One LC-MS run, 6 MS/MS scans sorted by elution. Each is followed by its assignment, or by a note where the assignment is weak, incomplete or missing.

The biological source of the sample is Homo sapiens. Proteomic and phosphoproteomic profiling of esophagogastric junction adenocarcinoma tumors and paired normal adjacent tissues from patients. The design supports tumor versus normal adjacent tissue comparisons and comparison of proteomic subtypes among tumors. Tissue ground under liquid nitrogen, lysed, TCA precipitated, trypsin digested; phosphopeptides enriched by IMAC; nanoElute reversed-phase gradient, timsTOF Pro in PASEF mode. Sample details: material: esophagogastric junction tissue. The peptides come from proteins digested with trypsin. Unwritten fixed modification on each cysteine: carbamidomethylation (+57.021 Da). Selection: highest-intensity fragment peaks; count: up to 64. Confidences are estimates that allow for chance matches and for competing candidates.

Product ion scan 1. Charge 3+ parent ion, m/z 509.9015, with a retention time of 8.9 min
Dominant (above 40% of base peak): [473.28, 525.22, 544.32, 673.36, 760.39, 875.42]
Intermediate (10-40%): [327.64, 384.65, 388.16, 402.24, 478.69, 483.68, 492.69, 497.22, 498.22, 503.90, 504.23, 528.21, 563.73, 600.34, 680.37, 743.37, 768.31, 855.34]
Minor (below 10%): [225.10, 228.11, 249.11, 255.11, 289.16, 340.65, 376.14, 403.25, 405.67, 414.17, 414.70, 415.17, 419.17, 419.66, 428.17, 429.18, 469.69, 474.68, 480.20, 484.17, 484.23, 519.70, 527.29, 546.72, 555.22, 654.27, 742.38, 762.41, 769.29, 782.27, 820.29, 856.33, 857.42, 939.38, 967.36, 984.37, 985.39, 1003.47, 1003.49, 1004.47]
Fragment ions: nothing assigned
Match: none found

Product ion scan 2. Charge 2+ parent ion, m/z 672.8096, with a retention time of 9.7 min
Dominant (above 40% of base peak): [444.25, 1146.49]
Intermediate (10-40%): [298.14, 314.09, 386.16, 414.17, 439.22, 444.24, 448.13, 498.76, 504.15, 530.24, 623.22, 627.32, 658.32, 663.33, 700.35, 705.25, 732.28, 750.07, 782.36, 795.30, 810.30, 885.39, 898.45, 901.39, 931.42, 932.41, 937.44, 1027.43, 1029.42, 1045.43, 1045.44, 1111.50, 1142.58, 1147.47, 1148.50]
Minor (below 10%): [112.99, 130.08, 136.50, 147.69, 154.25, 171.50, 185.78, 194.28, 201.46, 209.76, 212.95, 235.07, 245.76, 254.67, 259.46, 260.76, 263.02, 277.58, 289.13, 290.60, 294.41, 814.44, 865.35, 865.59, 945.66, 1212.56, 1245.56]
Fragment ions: 1146.49 is y11, 444.25 is y4, 1027.43 is y10-H2O, 298.14 is internal APE, 901.39 is b9, 530.24 is b5, 1045.44 is y10, 1245.56 is y12
Match: VVTDDDGQAPEAK
P(correct): 98%

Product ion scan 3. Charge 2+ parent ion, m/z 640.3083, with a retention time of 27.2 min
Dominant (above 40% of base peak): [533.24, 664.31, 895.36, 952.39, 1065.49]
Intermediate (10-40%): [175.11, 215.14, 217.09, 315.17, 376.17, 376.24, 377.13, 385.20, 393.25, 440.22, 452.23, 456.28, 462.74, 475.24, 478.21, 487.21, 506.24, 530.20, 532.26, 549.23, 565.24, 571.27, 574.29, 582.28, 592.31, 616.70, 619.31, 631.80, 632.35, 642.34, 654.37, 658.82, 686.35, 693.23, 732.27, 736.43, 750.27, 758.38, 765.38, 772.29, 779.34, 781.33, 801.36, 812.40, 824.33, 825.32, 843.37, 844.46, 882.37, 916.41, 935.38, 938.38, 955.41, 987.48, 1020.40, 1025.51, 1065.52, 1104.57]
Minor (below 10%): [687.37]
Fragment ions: 952.39 is y9, 1065.49 is y10, 895.36 is y8, 664.31 is y6, 533.24 is y10^2, 478.21 is y4, 215.14 is b2, 824.33 is y7, 565.24 is y5, 631.80 is prec-NH3^2, 456.28 is b5, 935.38 is y9-NH3
Match: TLLGACVSNCGK
P(correct): 99%

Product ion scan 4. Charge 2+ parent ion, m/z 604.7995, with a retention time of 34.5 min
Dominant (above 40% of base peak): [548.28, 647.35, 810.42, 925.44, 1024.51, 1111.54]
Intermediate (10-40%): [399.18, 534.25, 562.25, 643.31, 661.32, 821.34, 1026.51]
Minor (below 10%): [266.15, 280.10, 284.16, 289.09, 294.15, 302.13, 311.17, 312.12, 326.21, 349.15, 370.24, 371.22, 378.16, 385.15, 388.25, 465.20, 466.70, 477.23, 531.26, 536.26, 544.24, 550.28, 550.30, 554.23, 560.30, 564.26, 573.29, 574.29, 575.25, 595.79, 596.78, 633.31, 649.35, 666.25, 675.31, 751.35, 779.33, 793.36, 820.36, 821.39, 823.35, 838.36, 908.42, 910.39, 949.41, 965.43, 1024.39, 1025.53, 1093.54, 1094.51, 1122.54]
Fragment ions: 925.44 is y7, 1111.54 is y9, 810.42 is y6, 548.28 is y4, 1024.51 is y8, 647.35 is y5, 562.25 is b5, 661.32 is b6, 534.25 is a5, 399.18 is b4, 821.34 is b7, 643.31 is b6-H2O, 388.25 is y3, 949.41 is b8, 908.42 is y7-NH3, 266.15 is b3-H2O, 378.16 is internal VDY, 595.79 is prec-H2O^2, 544.24 is b5-H2O, 284.16 is b3, 370.24 is y3-H2O, 371.22 is y3-NH3, 302.13 is internal SVD, 465.20 is internal SVDY, 1093.54 is y9-H2O, 531.26 is y4-NH3, 793.36 is a7, 1094.51 is y9-NH3
Match: PSVDYVCQLK
P(correct): 99%

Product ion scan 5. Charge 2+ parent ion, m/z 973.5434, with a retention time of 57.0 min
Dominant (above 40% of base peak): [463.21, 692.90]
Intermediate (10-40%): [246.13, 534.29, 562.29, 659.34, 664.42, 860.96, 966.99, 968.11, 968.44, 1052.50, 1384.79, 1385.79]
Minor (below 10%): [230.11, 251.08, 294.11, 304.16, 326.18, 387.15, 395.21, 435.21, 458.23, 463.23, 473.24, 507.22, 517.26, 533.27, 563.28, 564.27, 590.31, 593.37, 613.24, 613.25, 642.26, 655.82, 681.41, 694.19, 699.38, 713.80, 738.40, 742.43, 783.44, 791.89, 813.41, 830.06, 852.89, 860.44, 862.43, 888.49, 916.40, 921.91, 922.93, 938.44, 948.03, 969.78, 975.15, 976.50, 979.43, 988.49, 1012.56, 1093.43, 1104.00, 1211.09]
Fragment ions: 692.90 is y13^2, 463.21 is b4, 562.29 is b5, 534.29 is a5, 1385.79 is y13 iso1, 664.42 is y6, 659.34 is b6, 1384.79 is y13, 888.49 is y16^2, 742.43 is y14^2
Match: AVYEVPPELVGQPAVHLK
P(correct): 55%

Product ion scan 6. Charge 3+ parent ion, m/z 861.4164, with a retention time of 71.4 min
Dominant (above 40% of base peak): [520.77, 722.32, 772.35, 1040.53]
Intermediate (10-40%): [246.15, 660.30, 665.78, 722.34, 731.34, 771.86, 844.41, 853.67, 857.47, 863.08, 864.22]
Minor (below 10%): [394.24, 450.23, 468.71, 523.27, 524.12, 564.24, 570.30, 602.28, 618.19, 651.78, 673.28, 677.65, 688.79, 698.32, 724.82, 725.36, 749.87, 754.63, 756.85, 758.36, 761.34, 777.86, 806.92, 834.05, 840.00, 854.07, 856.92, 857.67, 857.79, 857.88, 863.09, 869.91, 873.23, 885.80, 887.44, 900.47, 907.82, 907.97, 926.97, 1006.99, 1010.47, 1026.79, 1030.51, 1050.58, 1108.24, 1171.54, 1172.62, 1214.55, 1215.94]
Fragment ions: 1040.53 is y10, 520.77 is y10^2, 722.32 is b12^2, 660.30 is y6, 771.86 is b13^2, 665.78 is b11^2, 844.41 is y8, 731.34 is y7, 246.15 is y2, 570.30 is y11^2, 869.91 is b15^2
Match: FN(+0.98)DEHIPESPYLVPVIAPSDDAR
P(correct): 80%